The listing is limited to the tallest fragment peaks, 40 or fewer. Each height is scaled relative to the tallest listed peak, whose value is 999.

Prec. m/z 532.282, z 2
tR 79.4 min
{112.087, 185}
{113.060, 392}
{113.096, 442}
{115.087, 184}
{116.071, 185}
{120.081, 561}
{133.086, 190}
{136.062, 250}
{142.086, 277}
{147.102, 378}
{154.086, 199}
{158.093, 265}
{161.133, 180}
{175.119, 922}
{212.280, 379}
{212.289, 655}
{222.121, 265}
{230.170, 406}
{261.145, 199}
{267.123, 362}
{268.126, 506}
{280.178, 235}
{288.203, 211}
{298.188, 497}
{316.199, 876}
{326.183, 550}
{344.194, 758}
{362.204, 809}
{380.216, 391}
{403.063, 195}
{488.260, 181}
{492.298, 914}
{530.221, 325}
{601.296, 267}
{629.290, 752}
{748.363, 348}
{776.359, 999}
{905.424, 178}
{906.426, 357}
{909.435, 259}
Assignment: unassigned
Neutral mass: 1062.549 Da

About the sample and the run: The sample was sourced from Homo sapiens. The sample: strain: patient-derived xenograft line GBM22; material: glioblastoma xenograft tumour tissue; health: glioblastoma; method: TMT6plex labelling. Protease: trypsin. Fragmented by HCD.